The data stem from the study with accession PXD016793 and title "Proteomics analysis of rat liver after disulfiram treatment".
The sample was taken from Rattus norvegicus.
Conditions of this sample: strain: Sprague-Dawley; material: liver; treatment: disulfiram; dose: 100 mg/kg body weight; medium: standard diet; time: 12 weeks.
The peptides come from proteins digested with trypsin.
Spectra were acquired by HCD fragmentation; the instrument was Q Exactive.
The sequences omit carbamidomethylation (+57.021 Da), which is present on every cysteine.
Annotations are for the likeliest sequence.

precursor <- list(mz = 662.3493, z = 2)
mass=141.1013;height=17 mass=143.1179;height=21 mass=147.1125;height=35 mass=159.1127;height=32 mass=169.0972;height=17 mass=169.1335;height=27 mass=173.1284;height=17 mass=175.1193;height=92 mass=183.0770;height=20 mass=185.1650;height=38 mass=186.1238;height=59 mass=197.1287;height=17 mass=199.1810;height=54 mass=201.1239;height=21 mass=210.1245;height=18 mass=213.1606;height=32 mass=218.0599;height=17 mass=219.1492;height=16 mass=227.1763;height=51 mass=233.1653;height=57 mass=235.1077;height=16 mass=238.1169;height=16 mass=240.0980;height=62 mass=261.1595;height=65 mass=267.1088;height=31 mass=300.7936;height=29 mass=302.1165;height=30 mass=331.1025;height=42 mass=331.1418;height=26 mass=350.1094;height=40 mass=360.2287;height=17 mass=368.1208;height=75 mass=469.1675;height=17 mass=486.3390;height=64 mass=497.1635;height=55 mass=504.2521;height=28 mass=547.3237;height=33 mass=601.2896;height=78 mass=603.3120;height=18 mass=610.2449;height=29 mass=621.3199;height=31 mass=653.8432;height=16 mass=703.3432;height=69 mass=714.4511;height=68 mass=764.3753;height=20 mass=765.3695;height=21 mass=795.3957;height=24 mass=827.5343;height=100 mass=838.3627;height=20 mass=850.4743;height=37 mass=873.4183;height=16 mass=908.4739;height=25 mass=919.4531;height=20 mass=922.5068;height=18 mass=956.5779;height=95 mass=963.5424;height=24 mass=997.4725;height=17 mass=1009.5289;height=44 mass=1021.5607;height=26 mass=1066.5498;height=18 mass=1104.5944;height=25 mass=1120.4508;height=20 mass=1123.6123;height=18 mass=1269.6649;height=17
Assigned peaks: y1 at 175.12; b3-H2O at 350.11; b3 at 368.12; a4 at 469.17; y4 at 486.34; b4 at 497.16; y9 2+ at 547.32; b5 at 610.24; parent-NH3 2+ at 653.84; y6 at 714.45; y7 at 827.53; b7 at 838.36; y8 at 956.58
Sequences that fit:
* DDHELIDVLVR (99%)
Modifications: none | Molecular formula: C57H94N16O20 | Theoretical neutral mass: 1322.6830 Da | Explained intensity: 32% | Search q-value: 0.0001 | From protein: SKI3 subunit of superkiller complex (Skic3, D3ZL50) | Residues: 1533-1543 | Taxon: Rattus norvegicus